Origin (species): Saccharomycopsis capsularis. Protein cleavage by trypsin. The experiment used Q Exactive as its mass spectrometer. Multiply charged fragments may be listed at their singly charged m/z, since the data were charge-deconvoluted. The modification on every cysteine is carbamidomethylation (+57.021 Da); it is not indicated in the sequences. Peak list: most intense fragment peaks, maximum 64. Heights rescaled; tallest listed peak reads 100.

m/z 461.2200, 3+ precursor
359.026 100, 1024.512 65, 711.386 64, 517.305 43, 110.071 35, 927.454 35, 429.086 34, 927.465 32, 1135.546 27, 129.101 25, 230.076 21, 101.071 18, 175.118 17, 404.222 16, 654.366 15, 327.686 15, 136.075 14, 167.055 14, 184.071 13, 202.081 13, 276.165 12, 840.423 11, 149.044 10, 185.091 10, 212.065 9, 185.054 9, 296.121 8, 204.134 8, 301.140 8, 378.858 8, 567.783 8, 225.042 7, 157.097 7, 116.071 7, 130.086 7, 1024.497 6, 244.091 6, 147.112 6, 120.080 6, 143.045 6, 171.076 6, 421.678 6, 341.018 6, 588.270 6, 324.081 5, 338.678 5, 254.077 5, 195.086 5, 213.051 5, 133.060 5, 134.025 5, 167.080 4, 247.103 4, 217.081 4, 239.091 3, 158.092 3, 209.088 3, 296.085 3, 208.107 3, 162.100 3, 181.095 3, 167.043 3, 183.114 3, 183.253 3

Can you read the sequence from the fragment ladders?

The precursor has m/z 461.2200 and charge 3+, which gives a neutral mass of 1380.638 Da.

y ions, from the C-terminus, starting at water plus a proton (19.018):
y1 175.118: +156.100 = R
y2 276.165: +101.047 = T
y3 404.222: +128.057 = Q
y4 517.305: +113.083 = L/I
y5 654.366: +137.061 = H
y6 711.386: +57.020 = G
y7 840.423: +129.037 = E
y8 927.465: +87.042 = S
y9 1024.512: +97.047 = P
Remaining mass between the last y ion and MH+: 357.13 = a stretch that the mass alone does not identify

Result: <357.13>PSEGHLQTR, incomplete where a mass is shown. Any L could be I.

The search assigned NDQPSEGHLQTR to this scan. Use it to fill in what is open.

357.13 = NDQ (calculated 357.128)
Whole peptide: calculated 1380.638 Da, measured 1380.638.

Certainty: firm, 99%
Assigned peaks: 101.07 -> imm(Q); 110.07 -> imm(H); 157.10 -> int. PS-28; 158.09 -> y1-17; 167.08 -> int. PS-18; 175.12 -> y1; 185.09 -> int. PS; 195.09 -> int. GH; 202.08 -> a2; 212.07 -> b2-18; 213.05 -> b2-17; 217.08 -> int. SE; 230.08 -> b2; 244.09 -> int. DQ; 276.17 -> y2; 327.69 -> y5^2; 404.22 -> y3; 517.31 -> y4; 567.78 -> y10-18^2; 654.37 -> y5; 711.39 -> y6; 840.42 -> y7; 927.47 -> y8; 1024.51 -> y9; 1135.55 -> y10-17